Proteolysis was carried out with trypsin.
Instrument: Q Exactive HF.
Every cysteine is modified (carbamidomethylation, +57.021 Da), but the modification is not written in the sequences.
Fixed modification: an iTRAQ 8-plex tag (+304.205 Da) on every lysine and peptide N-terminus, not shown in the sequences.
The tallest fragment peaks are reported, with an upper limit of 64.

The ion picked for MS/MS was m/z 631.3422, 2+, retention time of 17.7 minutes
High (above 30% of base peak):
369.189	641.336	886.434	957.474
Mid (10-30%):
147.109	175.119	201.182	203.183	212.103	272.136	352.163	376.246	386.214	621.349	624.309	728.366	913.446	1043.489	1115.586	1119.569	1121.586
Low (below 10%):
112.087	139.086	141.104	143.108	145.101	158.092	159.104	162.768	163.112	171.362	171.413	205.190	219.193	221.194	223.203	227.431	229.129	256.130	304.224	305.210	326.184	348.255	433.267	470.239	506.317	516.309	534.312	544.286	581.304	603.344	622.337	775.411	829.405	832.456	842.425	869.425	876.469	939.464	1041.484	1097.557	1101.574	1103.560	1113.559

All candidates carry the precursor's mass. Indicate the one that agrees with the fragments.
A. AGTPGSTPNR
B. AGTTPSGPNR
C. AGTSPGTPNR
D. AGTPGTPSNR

AGTSPGTPNR, choice C.

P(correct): 99%
Ion assignments:
112.087	imm R-NH3
158.092	y1-NH3+
175.119	y1+
212.103	int(PN)
256.130	int(PGT)
272.136	y2-NH3+
305.210	whole tag
348.255	a1+
369.189	y3-NH3+
376.246	b1+
386.214	y3+
433.267	b2+
470.239	y4-NH3+
506.317	a3+
516.309	b3-H2O+
534.312	b3+
544.286	y5+
603.344	b4-H2O+
621.349	b4+
622.337	parent-H2O++
624.309	y6-NH3+
641.336	y6+
728.366	y7+
775.411	b6+
829.405	y8+
869.425	y9-NH3+
876.469	b7+
886.434	y9+